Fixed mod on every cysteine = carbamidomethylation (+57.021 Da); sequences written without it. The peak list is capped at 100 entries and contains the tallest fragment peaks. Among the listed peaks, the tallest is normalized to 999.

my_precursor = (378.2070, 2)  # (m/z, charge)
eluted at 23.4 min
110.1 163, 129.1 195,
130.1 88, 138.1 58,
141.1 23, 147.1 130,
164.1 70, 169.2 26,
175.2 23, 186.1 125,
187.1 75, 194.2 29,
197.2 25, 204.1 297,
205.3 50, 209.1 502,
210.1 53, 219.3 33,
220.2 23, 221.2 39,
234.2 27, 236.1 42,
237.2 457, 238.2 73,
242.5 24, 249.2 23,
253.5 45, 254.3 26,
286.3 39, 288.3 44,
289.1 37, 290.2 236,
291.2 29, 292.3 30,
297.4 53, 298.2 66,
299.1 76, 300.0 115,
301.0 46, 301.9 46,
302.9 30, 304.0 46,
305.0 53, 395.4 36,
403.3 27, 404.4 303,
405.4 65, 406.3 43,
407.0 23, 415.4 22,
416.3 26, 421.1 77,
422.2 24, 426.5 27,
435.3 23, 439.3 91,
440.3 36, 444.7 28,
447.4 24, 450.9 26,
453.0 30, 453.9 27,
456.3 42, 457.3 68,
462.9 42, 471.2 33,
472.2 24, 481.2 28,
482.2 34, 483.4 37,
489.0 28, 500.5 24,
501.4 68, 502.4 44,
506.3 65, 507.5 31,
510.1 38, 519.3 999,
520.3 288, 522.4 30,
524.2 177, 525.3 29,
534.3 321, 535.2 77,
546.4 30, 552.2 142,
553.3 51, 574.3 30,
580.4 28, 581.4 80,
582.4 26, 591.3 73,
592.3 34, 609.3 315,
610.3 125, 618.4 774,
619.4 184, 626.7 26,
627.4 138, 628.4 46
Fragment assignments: 147.1 y1, 204.1 y2, 404.4 y4, 519.3 y5, 618.4 y6, 237.2 b2, 439.3 b4, 552.2 b5, 609.3 b6, 129.1 y1-H2O, 186.1 y2-H2O, 534.3 b5-H2O, 209.1 a2, 405.4 y4 13C, 440.3 b4 13C, 520.3 y5 13C, 535.2 b5-H2O 13C, 553.3 b5 13C, 610.3 b6 13C, 619.4 y6 13C
Candidate: HVDSIGK
Conf.: almost certain
Alternatives: nothing close
PTMs: none; Formula: C32H54N10O11; Precursor mass error: +2.8 ppm; Cleavages seen: 6 of 6; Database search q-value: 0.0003; Measured neutral mass: 754.399 Da; Order not fixed by the main ion series: none

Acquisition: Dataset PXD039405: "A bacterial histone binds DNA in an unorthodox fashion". Experimental condition: organism: Bdellovibrio bacteriovorus; material: cells; extract: sucrose gradient top fraction (soluble cytosolic proteins); method: LTQ Orbitrap Velos, CID, 120 min stepped gradient. Proteins were proteolysed with trypsin. For these spectra the fragmentation method was CID. Expect fragment mass errors of up to 0.5 m/z.